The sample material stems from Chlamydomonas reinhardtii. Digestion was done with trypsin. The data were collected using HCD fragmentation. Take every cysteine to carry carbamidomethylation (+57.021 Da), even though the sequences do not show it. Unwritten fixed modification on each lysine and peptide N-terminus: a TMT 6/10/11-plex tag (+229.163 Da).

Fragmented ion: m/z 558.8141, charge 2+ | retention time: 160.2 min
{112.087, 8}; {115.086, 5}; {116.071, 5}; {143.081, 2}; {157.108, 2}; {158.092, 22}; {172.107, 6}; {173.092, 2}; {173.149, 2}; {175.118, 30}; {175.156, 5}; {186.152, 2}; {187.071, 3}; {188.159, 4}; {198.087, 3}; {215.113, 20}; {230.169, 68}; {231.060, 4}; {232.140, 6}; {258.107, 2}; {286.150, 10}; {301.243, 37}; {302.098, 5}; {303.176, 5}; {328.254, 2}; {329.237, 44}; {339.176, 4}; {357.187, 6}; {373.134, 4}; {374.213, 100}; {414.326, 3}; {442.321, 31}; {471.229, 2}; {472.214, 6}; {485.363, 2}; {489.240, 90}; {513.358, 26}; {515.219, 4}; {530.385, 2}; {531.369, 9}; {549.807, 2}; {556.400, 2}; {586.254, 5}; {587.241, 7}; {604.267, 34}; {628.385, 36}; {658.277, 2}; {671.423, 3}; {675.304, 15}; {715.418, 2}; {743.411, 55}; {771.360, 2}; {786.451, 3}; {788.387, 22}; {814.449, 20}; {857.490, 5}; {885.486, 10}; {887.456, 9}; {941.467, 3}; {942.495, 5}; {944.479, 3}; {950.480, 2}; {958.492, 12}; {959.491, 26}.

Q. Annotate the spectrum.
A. [(112.087, "imm(R-17)"), (115.086, "internal AA-28"), (143.081, "internal AA"), (157.108, "y1-18"), (158.092, "y1-17"), (175.118, "y1"), (187.071, "internal AN(deam)"), (215.113, "y2-17"), (230.169, "cleaved tag"), (231.060, "internal N(deam)D"), (232.140, "y2"), (258.107, "internal DAA"), (286.150, "y3-17"), (301.243, "a1"), (302.098, "internal AN(deam)D"), (303.176, "y3"), (329.237, "b1"), (357.187, "y4-17"), (373.134, "internal AN(deam)DA"), (374.213, "y4"), (414.326, "a2"), (442.321, "b2"), (471.229, "y5-18"), (472.214, "y5-17"), (485.363, "a3"), (489.240, "y5"), (513.358, "b3"), (549.807, "parent-18^2"), (586.254, "y6-18"), (587.241, "y6-17"), (604.267, "y6"), (628.385, "b4"), (658.277, "y7-17"), (675.304, "y7"), (715.418, "a5"), (743.411, "b5"), (771.360, "y8-17"), (786.451, "a6"), (788.387, "y8"), (814.449, "b6"), (857.490, "a7"), (885.486, "b7")]

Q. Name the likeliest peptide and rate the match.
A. VLAN(deam)DAAGR (very high)

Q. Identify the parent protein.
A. PF16 (PF16, Q39587), residues 440 to 448; it is shared, with other genes numbering 1.

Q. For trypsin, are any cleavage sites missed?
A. None.